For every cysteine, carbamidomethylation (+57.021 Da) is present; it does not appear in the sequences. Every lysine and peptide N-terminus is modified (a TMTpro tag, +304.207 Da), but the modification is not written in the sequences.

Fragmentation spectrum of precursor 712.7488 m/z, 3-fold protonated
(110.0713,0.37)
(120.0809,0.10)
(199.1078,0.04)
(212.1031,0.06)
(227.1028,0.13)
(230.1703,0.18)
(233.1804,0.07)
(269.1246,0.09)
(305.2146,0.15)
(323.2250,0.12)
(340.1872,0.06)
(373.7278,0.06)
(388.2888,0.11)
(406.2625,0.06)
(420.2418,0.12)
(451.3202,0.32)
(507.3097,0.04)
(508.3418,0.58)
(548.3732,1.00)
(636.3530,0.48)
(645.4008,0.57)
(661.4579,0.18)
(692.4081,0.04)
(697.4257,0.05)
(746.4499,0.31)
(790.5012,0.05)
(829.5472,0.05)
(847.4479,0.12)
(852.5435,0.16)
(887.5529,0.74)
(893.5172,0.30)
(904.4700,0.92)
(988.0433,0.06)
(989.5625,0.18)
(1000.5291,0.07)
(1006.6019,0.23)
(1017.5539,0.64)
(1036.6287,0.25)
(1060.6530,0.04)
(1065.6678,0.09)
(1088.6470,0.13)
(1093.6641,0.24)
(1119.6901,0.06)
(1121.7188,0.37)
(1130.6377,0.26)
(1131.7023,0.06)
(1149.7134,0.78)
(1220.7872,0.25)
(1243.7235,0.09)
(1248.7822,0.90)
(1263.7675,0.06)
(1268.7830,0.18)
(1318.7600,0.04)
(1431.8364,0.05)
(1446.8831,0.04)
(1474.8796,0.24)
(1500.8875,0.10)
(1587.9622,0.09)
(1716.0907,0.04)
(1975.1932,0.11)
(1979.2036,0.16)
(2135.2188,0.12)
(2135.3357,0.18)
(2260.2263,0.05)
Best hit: TTEPNGLILFTHGK
Assignment confidence: very strong
Mods: only the fixed ones
Molecular formula: C85[13C]14H160N20[15N]4O27
Calculated mass: 2135.2236 Da
Precursor error: +0.5 ppm
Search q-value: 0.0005
Residues the ladder does not order: P4-N5
Fragment assignments:
(110.0713,0.37) immonium H
(120.0809,0.10) immonium F
(199.1078,0.04) internal EP-CO
(212.1031,0.06) internal PN
(227.1028,0.13) internal EP
(230.1703,0.18) n/a
(233.1804,0.07) n/a
(269.1246,0.09) internal PNG
(305.2146,0.15) tag ion
(323.2250,0.12) n/a
(340.1872,0.06) n/a
(373.7278,0.06) y4^2
(388.2888,0.11) n/a
(406.2625,0.06) b1
(420.2418,0.12) n/a
(451.3202,0.32) y1
(507.3097,0.04) b2
(508.3418,0.58) y2
(548.3732,1.00) n/a
(636.3530,0.48) b3
(645.4008,0.57) y3
(661.4579,0.18) n/a
(692.4081,0.04) n/a
(697.4257,0.05) n/a
(746.4499,0.31) y4
(790.5012,0.05) n/a
(829.5472,0.05) n/a
(847.4479,0.12) b5
(852.5435,0.16) n/a
(887.5529,0.74) n/a
(893.5172,0.30) y5
(904.4700,0.92) b6
(988.0433,0.06) n/a
(989.5625,0.18) a7
(1000.5291,0.07) b7-NH3
(1006.6019,0.23) y6
(1017.5539,0.64) b7
(1036.6287,0.25) n/a
(1060.6530,0.04) n/a
(1065.6678,0.09) n/a
(1088.6470,0.13) n/a
(1093.6641,0.24) n/a
(1119.6901,0.06) y7
(1121.7188,0.37) n/a
(1130.6377,0.26) b8
(1131.7023,0.06) n/a
(1149.7134,0.78) n/a
(1220.7872,0.25) n/a
(1243.7235,0.09) b9
(1248.7822,0.90) n/a
(1263.7675,0.06) n/a
(1268.7830,0.18) n/a
(1318.7600,0.04) n/a
(1431.8364,0.05) n/a
(1446.8831,0.04) n/a
(1474.8796,0.24) n/a
(1500.8875,0.10) y11
(1587.9622,0.09) n/a
(1716.0907,0.04) n/a
(1975.1932,0.11) n/a
(1979.2036,0.16) n/a
(2135.2188,0.12) n/a
(2135.3357,0.18) n/a
(2260.2263,0.05) n/a

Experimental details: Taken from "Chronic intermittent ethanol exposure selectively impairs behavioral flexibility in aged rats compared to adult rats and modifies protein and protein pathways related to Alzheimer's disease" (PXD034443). Material from Rattus norvegicus was analysed. Experimental condition: material: hippocampus; time: young adult (8 weeks old at start); tmt mix: ethanol gavage and water gavage rats; fraction: 11. The digestion used trypsin. Spectra were acquired on Q Exactive HF.